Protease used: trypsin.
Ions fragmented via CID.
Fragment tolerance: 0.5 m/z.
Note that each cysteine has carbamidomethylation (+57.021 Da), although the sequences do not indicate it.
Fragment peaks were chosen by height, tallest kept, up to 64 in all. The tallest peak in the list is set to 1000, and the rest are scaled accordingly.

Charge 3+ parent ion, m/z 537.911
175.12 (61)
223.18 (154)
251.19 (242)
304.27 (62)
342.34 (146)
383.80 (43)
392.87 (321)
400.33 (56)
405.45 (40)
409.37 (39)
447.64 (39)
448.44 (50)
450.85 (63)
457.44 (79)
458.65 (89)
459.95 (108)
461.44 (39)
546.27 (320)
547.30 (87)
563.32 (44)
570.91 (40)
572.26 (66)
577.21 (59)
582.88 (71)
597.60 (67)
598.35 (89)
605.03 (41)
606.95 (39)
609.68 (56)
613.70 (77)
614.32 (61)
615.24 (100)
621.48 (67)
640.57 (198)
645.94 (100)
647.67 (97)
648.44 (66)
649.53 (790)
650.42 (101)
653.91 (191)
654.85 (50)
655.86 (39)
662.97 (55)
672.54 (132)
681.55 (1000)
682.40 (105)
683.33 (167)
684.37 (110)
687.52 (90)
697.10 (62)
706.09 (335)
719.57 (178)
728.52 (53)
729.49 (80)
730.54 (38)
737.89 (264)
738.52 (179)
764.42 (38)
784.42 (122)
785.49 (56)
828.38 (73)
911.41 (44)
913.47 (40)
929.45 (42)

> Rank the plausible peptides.
HLAM(+15.99)ETETHQQDR
P(correct): 99%

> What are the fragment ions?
[(175.12, "y1"), (223.18, "a2"), (251.19, "b2"), (304.27, "b3-H2O"), (342.34, "y5^2+"), (392.87, "y6^2+"), (457.44, "y7^2+"), (546.27, "y4"), (547.30, "y4 13C"), (572.26, "y9^2+"), (598.35, "b5"), (645.94, "y10^2+"), (672.54, "y11-H2O^2+"), (681.55, "y11^2+"), (683.33, "y5"), (719.57, "b12^2+"), (737.89, "y12^2+"), (784.42, "y6"), (785.49, "y6 13C"), (828.38, "b7"), (913.47, "y7"), (929.45, "b8")]